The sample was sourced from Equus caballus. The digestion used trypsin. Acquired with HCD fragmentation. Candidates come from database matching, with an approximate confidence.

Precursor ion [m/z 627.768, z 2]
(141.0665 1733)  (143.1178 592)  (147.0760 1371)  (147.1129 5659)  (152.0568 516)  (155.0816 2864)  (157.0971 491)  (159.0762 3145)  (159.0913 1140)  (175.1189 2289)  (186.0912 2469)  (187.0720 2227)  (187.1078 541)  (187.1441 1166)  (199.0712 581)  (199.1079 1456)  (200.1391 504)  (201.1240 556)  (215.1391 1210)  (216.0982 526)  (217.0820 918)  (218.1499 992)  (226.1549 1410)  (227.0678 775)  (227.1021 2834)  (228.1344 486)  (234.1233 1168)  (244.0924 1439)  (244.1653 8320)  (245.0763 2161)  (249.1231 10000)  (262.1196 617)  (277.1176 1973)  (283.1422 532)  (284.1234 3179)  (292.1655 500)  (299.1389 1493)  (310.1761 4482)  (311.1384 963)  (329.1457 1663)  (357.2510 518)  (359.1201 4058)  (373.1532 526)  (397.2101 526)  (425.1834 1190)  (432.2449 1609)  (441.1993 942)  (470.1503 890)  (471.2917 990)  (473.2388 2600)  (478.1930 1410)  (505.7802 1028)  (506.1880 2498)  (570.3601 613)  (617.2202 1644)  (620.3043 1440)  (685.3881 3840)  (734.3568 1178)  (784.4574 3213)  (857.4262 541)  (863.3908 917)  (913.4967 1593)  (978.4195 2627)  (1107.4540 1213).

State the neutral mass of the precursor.
By the relation M = (m/z − 1.00728) × 2, M is 1253.521 Da.

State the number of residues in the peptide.
The peptide has 9 residues.

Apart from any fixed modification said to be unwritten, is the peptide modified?
The answer is no.

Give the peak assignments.
- 147.1129: y1
- 310.1761: y2
- 473.2388: y3
- 620.3043: y4
- 734.3568: y5
- 863.3908: y6
- 978.4195: y7
- 1107.4540: y8
- 277.1176: b2
- 292.1655: y2-H2O
- 617.2202: b5-H2O
- 249.1231: a2
- 359.1201: int. DEN
- 425.1834: int. NFY
- 506.1880: int. DENF

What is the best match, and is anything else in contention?
#1 FEDENFYYK	99%
Probably co-isolated: GEGPEVDVNLPK/2 at m/z 627.32, with b2 187.0720, b3 244.0924, y2 244.1653, y3 357.2510, y4 471.2917, y5 570.3601, y6 685.3881, y7 784.4574, y8 913.4967